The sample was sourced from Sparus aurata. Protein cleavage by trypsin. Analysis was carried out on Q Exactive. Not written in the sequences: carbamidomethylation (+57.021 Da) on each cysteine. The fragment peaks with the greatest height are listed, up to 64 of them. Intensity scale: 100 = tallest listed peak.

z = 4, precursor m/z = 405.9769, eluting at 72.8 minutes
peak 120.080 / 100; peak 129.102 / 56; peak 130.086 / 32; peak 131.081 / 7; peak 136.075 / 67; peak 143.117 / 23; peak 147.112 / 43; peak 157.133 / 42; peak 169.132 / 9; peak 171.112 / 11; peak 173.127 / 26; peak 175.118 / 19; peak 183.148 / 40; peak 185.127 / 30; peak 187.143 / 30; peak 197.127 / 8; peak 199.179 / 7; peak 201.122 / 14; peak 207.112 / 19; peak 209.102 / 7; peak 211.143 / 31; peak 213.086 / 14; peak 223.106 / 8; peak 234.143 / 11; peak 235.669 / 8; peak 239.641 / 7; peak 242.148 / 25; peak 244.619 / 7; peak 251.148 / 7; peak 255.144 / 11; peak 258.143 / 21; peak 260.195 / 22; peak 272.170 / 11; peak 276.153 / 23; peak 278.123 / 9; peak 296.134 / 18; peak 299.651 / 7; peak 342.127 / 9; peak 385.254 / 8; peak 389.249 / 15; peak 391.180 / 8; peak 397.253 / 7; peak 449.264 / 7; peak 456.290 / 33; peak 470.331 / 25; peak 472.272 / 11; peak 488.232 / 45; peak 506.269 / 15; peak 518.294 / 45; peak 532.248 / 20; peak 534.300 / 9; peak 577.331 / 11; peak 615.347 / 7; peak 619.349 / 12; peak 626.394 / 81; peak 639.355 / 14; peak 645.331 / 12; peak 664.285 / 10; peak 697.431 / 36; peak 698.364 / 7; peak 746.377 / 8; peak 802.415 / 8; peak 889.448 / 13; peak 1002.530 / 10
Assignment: ISAHPILSYNQHLK
Confidence in the match: near certain, 99%
Lower-ranked matches: n/a
PTMs: none
Elemental formula: C74H117N21O20
Calculated mass: 1619.8784 Da
Share of listed intensity explained: 28%
Cleavages seen: 9 of 13
Protein match: Sorting nexin 7 (SNX7, A0A671WJ47)
Stretches of unproven order: I1-S2, A3-P5, N10-Q11
Peak annotations: 136.075 -> imm Y, 129.102 -> y1-H2O, 147.112 -> y1, 130.086 -> y1-NH3, 173.127 -> a2, 260.195 -> y2, 296.134 -> SAH internal, 506.269 -> b5, 201.122 -> b2, 639.355 -> y5, 889.448 -> y7, 619.349 -> b6, 1002.530 -> y8, 278.123 -> SAH-H2O internal, 802.415 -> y6, 397.253 -> y3